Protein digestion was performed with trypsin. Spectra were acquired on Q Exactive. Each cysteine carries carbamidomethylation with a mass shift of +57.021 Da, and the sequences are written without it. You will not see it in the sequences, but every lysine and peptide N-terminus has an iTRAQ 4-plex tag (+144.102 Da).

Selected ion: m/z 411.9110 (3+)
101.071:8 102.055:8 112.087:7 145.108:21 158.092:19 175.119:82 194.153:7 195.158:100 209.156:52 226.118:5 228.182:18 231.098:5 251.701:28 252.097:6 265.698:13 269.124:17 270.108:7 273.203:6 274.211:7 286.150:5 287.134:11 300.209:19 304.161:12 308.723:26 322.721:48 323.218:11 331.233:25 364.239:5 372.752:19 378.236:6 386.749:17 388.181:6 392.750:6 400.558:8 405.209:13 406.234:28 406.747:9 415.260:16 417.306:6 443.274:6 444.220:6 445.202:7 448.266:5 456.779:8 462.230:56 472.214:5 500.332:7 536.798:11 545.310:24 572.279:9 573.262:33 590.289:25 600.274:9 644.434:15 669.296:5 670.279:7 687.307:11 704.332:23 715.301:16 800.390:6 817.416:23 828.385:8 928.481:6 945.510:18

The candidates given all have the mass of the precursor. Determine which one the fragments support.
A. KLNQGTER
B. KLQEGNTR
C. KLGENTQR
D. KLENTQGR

Option A: KLNQGTER. The number of matched b and y ions is 14 for A, 6 for B, 6 for C and 6 for D.

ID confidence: near certain
Peak annotations:
- immonium Q, 101.071
- immonium E, 102.055
- immonium R-NH3, 112.087
- whole tag, 145.108
- y1-NH3, 158.092
- y1, 175.119
- b1^2, 209.156
- int TE, 231.098
- b2^2, 265.698
- y2-H2O, 286.150
- y2-NH3, 287.134
- y2, 304.161
- b3^2, 322.721
- b4-NH3^2, 378.236
- b4^2, 386.749
- y3-NH3, 388.181
- y3, 405.209
- p-NH3^3, 406.234
- b5-NH3^2, 406.747
- b5^2, 415.260
- b1, 417.306
- y4-H2O, 444.220
- y4-NH3, 445.202
- b6-H2O^2, 456.779
- y4, 462.230
- y5-H2O, 572.279
- y5-NH3, 573.262
- y5, 590.289
- b3, 644.434
- y6-NH3, 687.307
- y6, 704.332
- y7-NH3, 800.390
- y7, 817.416